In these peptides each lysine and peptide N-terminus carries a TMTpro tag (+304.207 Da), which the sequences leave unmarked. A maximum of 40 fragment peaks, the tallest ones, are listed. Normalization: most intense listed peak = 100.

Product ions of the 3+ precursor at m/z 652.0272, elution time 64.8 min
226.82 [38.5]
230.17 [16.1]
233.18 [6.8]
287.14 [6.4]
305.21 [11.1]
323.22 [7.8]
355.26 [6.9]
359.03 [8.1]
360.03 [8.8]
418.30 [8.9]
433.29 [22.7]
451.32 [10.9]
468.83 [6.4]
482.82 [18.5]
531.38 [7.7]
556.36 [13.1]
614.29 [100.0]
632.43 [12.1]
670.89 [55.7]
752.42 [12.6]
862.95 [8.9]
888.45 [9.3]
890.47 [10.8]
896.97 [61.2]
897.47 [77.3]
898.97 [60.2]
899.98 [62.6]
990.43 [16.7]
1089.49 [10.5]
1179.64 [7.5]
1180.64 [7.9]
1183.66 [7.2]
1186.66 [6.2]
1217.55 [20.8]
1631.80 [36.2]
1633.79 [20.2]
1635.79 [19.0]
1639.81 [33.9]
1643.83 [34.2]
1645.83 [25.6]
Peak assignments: y2-NH3 = 287.14; intact tag = 305.21; b2²⁺ = 433.29; b3²⁺ = 482.82; b4²⁺ = 556.36; y4 = 614.29; b6²⁺ = 670.89; b7²⁺ = 752.42; y7 = 990.43; y8 = 1089.49; y9 = 1217.55
Top candidate: KQVFNDYFER
Assignment confidence: high
Next best: none
Modifications: only the fixed ones; Chemical formula: C78[13C]14H138N18[15N]4O24; Calculated mass: 1953.0605 Da; Precursor mass error: -0.4 ppm; Explained intensity: 31%; Cleavages seen: 6 of 9; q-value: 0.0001; Protein match: peptidylprolyl isomerase (ppiD, Q6MRQ5); Organism: Bdellovibrio bacteriovorus; Measured neutral mass: 1953.060 Da; Order taken from the database: N5-D6, F8-R10

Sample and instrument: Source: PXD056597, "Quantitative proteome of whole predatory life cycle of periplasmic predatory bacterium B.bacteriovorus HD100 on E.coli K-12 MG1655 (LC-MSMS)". Sample from Bdellovibrio bacteriovorus HD100. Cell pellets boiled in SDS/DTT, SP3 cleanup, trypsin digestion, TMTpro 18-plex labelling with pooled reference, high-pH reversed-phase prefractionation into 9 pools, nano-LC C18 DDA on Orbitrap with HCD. Experimental condition: strain: HD100 and K-12 MG1655; material: cell pellet; genotype: wild type; medium: Ca/HEPES buffer. The digest was prepared with trypsin. Acquisition was done on Orbitrap Fusion Lumos.